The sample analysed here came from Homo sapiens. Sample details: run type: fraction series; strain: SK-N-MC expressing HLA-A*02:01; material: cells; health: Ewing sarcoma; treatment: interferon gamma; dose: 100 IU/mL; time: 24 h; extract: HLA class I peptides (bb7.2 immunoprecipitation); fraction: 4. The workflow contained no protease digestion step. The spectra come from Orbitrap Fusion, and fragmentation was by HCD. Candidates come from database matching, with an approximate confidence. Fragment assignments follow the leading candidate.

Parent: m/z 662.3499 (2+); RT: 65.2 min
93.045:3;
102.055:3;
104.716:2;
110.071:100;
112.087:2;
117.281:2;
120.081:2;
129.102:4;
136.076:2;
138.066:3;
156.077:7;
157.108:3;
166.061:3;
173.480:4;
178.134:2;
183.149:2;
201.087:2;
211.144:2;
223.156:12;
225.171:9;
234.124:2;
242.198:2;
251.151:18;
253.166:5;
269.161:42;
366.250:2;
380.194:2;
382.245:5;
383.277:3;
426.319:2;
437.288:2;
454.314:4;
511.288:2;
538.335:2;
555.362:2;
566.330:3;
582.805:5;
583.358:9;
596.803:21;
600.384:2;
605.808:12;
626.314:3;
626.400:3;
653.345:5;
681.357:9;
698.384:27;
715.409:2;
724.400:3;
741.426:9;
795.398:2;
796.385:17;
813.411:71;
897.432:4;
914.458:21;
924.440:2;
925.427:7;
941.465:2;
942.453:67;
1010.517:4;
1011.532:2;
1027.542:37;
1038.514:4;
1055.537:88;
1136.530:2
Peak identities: 269.16 is y2 +HL, 382.25 is y3 +L, 511.29 is y4 +E, 626.31 is y5 +D, 383.28 is b3 +RLL, 454.31 is b4 +A, 583.36 is b5 +E, 698.38 is b6 +D, 813.41 is b7 +D, 942.45 is b8 +E, 1055.54 is b9 +L, 596.80 is b10^2 +H, 251.15 is y2-18, 253.17 is b2-17, 366.25 is b3-17, 437.29 is b4-17, 566.33 is b5-17, 681.36 is b6-17, 795.40 is b7-18, 796.39 is b7-17, 924.44 is b8-18, 925.43 is b8-17, 1038.51 is b9-17, 242.20 is a2, 426.32 is a4, 555.36 is a5, 914.46 is a8, 1027.54 is a9, 653.35 is precursor-18^2, 201.09 is internal-AE, 380.19 is internal-ELH, 102.06 is immonium E, 110.07 is immonium H, 112.09 is immonium R-17
Putative peptide: RLLAEDDELHL
Posterior probability: 99%
Mass error: +1.7 ppm; Matched intensity: 84%; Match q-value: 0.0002; Taxon: Homo sapiens; Order taken from the database: R1-L3